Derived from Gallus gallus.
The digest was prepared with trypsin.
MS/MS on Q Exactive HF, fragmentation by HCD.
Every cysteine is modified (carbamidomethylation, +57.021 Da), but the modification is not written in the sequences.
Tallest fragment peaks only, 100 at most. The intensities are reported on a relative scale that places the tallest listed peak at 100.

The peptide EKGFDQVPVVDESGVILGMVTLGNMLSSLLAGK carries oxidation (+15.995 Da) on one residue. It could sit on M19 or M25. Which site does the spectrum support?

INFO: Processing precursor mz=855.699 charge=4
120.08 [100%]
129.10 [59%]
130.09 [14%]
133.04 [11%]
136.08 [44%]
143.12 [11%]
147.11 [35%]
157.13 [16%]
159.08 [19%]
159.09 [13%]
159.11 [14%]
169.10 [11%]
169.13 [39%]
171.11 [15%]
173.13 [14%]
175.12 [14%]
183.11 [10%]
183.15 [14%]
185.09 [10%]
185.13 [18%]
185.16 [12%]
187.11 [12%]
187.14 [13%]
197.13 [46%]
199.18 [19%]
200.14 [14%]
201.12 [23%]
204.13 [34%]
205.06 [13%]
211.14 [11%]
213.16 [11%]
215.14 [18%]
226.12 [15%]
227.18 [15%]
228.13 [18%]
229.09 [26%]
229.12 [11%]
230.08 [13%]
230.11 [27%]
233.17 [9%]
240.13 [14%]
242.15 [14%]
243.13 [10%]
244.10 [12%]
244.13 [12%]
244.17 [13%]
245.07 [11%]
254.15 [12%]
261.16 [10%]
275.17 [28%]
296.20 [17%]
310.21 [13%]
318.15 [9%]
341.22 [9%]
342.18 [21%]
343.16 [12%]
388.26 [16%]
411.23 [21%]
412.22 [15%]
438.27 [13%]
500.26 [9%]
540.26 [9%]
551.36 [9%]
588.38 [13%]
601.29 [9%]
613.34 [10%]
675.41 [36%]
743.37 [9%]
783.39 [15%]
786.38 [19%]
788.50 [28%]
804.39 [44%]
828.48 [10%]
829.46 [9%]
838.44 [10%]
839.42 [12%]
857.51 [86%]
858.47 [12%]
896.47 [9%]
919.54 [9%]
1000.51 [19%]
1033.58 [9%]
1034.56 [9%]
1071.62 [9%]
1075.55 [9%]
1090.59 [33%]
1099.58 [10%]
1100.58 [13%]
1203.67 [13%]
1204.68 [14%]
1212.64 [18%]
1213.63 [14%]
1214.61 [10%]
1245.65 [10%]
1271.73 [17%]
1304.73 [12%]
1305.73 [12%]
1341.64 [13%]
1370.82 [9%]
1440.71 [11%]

The ion evidence from y(11)+ at 1090.59, y(12)+ at 1203.67 and y(13)+ at 1304.73 matches a modified M19 and not a modification on M25. The modified site is M19, giving EKGFDQVPVVDESGVILGM[Oxidation]VTLGNMLSSLLAGK.

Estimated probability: 99%
Identified fragments: 147.11: y(1)+, 204.13: y(2)+, 275.17: y(3)+, 388.26: y(4)+, 588.38: y(6)+, 675.41: y(7)+, 788.50: y(8)+, 919.54: y(9)+, 1033.58: y(10)+, 1090.59: y(11)+, 1203.67: y(12)+, 1304.73: y(13)+, 804.39: b(7)+, 1000.51: b(9)+, 1099.58: b(10)+, 1214.61: b(11)+, 129.10: y(1)-H2O+, 130.09: y(1)-NH3+, 187.11: y(2)-NH3+, 240.13: b(2)-H2O+, 786.38: b(7)-H2O+, 226.12: int. SGV-H2O, 242.15: int. LAG, 244.13: int. SGV, 296.20: int. VPV, 318.15: int. LGM[Oxidation], 343.16: int. DQV, 411.23: int. PVVD, 540.26: int. PVVDE, 120.08: immonium F, 1100.58: b(10)+ M+1, 1305.73: y(13)+ M+1